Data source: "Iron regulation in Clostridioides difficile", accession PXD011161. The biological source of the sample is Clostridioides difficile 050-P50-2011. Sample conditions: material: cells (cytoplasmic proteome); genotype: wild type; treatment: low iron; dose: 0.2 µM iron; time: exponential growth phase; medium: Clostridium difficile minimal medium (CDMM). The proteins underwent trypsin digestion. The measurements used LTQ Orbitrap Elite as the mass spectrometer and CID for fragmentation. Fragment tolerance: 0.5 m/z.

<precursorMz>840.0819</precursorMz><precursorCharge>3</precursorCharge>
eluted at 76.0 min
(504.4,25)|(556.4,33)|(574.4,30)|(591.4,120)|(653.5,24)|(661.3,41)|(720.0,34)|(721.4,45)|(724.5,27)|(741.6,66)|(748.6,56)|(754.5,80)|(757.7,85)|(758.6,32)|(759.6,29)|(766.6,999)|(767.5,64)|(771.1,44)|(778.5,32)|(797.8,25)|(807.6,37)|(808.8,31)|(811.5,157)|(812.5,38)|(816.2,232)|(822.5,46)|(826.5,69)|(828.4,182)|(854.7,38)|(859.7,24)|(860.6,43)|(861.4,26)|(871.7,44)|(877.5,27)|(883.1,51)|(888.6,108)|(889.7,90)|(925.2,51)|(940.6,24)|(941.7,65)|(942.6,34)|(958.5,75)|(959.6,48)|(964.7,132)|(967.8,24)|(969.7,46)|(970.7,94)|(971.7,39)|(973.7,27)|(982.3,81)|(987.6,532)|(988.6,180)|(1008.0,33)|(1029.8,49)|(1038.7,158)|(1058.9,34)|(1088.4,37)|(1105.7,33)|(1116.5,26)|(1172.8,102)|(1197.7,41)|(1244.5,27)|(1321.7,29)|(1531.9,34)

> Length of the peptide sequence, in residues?
Number of residues: 23.

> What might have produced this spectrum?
{"SGAQVINAFVPLSEM[+15.9949]FGYSTDLR": "99%"}

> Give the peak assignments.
{"y4": 504.4, "b6": 556.4, "y5": 591.4, "y11++": 661.3, "b8-NH3": 724.5, "b8": 741.6, "y6": 754.5, "y13-H2O++": 757.7, "y13++": 766.6, "y7": 811.5, "y7 13C": 812.5, "y14++": 816.2, "b16++": 854.7, "a9": 860.6, "b17++": 883.1, "b9": 888.6, "y16++": 925.2, "y8-H2O": 940.6, "y8": 958.5, "b18++": 964.7, "b10-NH3": 970.7, "b10-NH3 13C": 971.7, "y17++": 982.3, "b10": 987.6, "b10 13C": 988.6, "b19++": 1008.0, "y18++": 1038.7, "y19++": 1088.4, "y9": 1105.7, "b22++": 1172.8, "b12": 1197.7, "y11": 1321.7, "y13": 1531.9}

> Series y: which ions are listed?
y4, y5, y6, y7, y8, y9, y11, y13, y14, y16, y17, y18 and y19.

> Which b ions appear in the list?
b6, b8, b9, b10, b12, b16, b17, b18, b19 and b22.